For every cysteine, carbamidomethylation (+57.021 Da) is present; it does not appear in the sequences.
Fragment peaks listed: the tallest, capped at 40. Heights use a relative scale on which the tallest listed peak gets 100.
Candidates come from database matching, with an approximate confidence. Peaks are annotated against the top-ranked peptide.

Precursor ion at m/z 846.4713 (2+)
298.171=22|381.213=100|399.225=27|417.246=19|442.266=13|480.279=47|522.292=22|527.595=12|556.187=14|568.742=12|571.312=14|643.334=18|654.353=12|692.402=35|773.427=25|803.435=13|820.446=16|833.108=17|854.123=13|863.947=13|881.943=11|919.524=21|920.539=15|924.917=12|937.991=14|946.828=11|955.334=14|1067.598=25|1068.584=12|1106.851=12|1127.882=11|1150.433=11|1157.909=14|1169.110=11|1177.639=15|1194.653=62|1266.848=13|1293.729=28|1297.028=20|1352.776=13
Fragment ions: 522.292 (y4) | 692.402 (y6 +GI) | 820.446 (y7 +Q) | 919.524 (y8 +V) | 1194.653 (y10 +QF) | 1293.729 (y11 +V) | 298.171 (b3 +[Delta:H(2)C(2)]-SAL) | 399.225 (b4 +T) | 773.427 (b7 +VQF) | 803.435 (y7-NH3) | 1177.639 (y10-NH3) | 381.213 (b4-H2O) | 480.279 (b5-H2O) | 442.266 (internal LTVQ)
What it could be:
1. [Delta:H(2)C(2)]-SALTVQFVQGIFVEK (0.90)
Theoretical neutral mass: 1690.9294 Da | Intensity explained: 55% | Bonds covered: 7 of 14 | Neutral mass: 1690.928 Da

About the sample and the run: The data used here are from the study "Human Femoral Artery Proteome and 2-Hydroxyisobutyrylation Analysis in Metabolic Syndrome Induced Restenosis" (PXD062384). The material is from Homo sapiens. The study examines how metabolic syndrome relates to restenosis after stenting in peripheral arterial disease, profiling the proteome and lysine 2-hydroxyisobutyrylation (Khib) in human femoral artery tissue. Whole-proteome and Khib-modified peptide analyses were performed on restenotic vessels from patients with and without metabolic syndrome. The digest was prepared with trypsin. Data were collected on timsTOF Pro. The peak lists were processed by MaxQuant, which moves fragments of known charge to their 1+ m/z.